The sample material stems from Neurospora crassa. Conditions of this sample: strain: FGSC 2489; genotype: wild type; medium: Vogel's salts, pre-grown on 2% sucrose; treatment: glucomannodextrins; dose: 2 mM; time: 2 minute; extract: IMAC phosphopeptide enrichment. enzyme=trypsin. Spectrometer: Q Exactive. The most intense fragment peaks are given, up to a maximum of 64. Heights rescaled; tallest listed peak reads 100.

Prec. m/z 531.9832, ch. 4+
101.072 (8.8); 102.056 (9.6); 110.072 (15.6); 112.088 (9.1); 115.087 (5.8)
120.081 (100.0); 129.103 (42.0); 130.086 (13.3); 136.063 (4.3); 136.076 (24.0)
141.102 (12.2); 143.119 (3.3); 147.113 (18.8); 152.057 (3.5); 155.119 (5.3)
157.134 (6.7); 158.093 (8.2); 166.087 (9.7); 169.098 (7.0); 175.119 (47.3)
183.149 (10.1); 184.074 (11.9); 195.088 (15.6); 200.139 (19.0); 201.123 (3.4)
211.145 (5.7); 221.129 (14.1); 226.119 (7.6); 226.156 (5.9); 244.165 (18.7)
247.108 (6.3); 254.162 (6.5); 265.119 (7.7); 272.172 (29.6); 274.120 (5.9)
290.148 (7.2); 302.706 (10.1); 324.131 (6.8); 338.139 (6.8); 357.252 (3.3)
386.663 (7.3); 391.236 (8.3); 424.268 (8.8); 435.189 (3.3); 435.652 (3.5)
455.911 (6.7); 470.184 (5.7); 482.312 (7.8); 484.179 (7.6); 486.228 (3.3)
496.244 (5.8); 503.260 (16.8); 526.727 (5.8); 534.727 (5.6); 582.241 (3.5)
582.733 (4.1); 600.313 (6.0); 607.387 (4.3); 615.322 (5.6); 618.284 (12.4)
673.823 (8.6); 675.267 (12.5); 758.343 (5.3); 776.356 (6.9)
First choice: GHEMHT(ph)PPLTPAGTDNVDR
Match confidence: 0.99
Other contenders: none close
PTMs: phosphorylation on T6 | Calculated mass: 2123.9096 Da | Error: -2.8 ppm | Bonds covered: 9 of 18 | Protein's organism: Neurospora crassa | Precursor neutral mass: 2123.904 Da | Stretches of unproven order: G1-H2, M4-P7, L9-A12, G13-T14, N16-V17
Matched peaks: {"102.056": "immonium E", "110.072": "immonium H", "112.088": "immonium R-NH3", "158.093": "y1-NH3", "175.119": "y1", "195.088": "b2", "226.119": "internal PAG", "290.148": "y2", "324.131": "b3", "338.139": "b6-H3PO4++", "386.663": "b7-H3PO4++", "435.189": "b8-H3PO4++", "435.652": "b7++", "484.179": "b8++", "486.228": "y4-NH3", "503.260": "y4", "582.241": "b10-H2O++", "618.284": "y5", "675.267": "b6-H3PO4", "758.343": "y7-H2O", "776.356": "y7"}